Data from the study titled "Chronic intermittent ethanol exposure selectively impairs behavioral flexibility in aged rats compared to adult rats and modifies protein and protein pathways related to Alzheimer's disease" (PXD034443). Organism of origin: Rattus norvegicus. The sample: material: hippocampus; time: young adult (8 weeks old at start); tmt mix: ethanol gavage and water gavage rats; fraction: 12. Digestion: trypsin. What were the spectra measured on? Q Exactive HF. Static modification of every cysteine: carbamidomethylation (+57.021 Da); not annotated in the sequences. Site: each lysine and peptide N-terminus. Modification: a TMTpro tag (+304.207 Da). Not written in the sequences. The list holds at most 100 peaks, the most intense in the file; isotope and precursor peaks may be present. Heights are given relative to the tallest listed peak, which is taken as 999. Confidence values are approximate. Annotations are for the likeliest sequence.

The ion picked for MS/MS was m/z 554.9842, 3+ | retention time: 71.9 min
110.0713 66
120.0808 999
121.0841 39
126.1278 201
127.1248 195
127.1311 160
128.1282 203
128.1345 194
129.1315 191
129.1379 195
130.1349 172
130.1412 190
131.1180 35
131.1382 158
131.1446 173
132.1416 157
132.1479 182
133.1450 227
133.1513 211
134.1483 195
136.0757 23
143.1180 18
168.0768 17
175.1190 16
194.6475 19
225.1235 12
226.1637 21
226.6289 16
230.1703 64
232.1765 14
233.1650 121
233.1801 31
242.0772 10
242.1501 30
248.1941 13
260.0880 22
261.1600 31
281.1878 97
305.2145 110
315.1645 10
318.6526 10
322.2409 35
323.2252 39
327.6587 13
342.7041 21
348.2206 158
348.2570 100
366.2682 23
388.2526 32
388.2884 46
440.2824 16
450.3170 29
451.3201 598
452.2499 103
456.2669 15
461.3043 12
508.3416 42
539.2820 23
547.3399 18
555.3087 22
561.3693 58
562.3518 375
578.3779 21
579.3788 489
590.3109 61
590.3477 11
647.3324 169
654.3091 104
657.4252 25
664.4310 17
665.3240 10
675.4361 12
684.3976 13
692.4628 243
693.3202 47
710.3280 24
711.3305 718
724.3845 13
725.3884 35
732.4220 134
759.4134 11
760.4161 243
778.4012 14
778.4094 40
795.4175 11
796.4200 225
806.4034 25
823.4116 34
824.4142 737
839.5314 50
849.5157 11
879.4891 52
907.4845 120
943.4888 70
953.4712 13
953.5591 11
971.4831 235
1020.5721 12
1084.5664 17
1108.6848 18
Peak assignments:
mz,ion
120.0808,immonium F
121.0841,immonium F iso1
126.1278,reporter
127.1248,reporter
127.1311,reporter
128.1282,reporter
128.1345,reporter
129.1315,reporter
129.1379,reporter
130.1349,reporter
130.1412,reporter
131.1382,reporter
131.1446,reporter
132.1416,reporter
132.1479,reporter
133.1450,reporter
133.1513,reporter
134.1483,reporter
226.1637,y1++
233.1650,LF-CO internal
242.0772,SDG-H2O internal
242.1501,LQ internal
260.0880,SDG internal
261.1600,LF internal
305.2145,tag ion
451.3201,y1
452.2499,b1
539.2820,b2
561.3693,y2-H2O
562.3518,y2-NH3
579.3788,y2
590.3109,b3-CH4SO
647.3324,b4-CH4SO
654.3091,b3
675.4361,y3-NH3
692.4628,y3
693.3202,b4-H2O
711.3305,b4
760.4161,b5-CH4SO
796.4200,a5
806.4034,b5-H2O
824.4142,b5
839.5314,y4
907.4845,b6-CH4SO
943.4888,a6
953.4712,b6-H2O
971.4831,b6
1020.5721,b7-CH4SO
1084.5664,b7
Plausible peptides:
  M[+15.9949]SDGLFLQK (confidence 99%)
Modified residues: oxidation on M1
Matched intensity: 85%
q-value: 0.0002
Organism: Rattus norvegicus
Measured neutral mass: 1661.931 Da
Order not fixed by the main ion series: none